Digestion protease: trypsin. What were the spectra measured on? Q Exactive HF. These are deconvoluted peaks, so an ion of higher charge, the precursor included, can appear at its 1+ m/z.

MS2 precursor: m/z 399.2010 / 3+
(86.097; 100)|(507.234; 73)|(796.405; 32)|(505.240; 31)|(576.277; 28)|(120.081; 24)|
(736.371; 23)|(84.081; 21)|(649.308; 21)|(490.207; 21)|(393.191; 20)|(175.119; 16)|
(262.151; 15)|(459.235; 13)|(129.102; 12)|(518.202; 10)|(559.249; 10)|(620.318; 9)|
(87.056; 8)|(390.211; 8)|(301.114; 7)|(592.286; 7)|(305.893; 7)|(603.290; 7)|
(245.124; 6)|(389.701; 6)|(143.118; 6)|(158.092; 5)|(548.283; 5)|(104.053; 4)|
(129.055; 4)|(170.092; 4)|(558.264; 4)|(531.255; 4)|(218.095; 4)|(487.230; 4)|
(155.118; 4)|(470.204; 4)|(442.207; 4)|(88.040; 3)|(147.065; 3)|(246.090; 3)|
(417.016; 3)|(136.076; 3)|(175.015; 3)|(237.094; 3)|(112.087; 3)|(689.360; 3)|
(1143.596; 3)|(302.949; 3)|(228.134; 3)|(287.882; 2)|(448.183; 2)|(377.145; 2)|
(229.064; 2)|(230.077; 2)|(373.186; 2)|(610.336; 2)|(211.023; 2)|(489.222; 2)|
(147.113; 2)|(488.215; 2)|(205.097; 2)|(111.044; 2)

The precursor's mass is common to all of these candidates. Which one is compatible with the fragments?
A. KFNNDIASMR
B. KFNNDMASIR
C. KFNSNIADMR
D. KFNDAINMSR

D (KFNDAINMSR).

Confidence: 99%
Matched peaks:
mz,ion
175.119,y1
262.151,y2
393.191,y3
507.234,y4
620.318,y5
390.211,b3
505.240,b4
576.277,b5
689.360,b6
158.092,y1-NH3
245.124,y2-NH3
489.222,y4-H2O
490.207,y4-NH3
603.290,y5-NH3
373.186,b3-NH3
487.230,b4-H2O
488.215,b4-NH3
558.264,b5-H2O
559.249,b5-NH3
548.283,a5
218.095,internal NM-CO
228.134,internal IN
230.077,internal ND
246.090,internal NM
301.114,internal NDA
377.145,internal FND
448.183,internal FNDA
84.081,Imm-K-NH3
86.097,Imm-L/I
87.056,Imm-N
88.040,Imm-D
104.053,Imm-M
112.087,Imm-R-NH3
120.081,Imm-F